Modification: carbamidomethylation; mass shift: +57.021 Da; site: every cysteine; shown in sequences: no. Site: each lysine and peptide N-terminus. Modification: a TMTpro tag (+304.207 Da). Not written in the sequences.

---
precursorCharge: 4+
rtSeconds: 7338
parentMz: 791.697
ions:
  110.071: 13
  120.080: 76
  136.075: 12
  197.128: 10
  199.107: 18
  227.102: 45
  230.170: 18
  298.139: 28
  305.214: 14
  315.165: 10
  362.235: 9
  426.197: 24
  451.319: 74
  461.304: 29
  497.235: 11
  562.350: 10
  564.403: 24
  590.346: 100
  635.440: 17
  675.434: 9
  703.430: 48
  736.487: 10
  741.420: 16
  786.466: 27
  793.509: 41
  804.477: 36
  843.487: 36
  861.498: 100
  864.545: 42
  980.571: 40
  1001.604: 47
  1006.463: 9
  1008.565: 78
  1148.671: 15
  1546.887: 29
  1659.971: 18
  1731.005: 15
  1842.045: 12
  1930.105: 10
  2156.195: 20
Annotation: 451.32 = y1; 564.40 = y2; 635.44 = y3; 736.49 = y4; 793.51 = y5; 864.55 = y6; 1001.60 = y7; 1148.67 = y8; 1546.89 = y12; 1659.97 = y13; 1731.01 = y14; 1930.11 = y16; 2156.20 = y18; 362.24 = b1; 461.30 = b2; 590.35 = b3; 703.43 = b4; 804.48 = b5; 861.50 = b6; 1008.57 = b7; 1842.05 = y15-NH3; 786.47 = b5-H2O; 843.49 = b6-H2O; 562.35 = a3; 675.43 = a4; 980.57 = a7; 199.11 = int PE-CO; 227.10 = int PE; 298.14 = int PEA; 426.20 = int PEAQ; 497.24 = int PEAQA; 110.07 = immonium H; 120.08 = immonium F; 305.21 = tag ion
Top hit: GVEITGFPEAQALGLQ[Deamidated]VFHAGTALK (fairly confident, 85%) or GVEITGFPEAQ[Deamidated]ALGLQVFHAGTALK (doubtful, 5%)
These differ only in where the modification sits.
PTMs: deamidation on Q16
Formula: C133[13C]14H233N31[15N]4O41
Calculated mass: 3162.7574 Da
Organism: Mus musculus
Neutral mass: 3162.759 Da
Residues whose order the peaks leave open: P8-E9, A10-Q11, G14-V17

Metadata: The analysed material came from Mus musculus. Recorded for this sample: material: chondrocytes; extract: total protein (unenriched); fraction: 10. Peptides were produced with trypsin as the protease. Acquired on Orbitrap Fusion Lumos.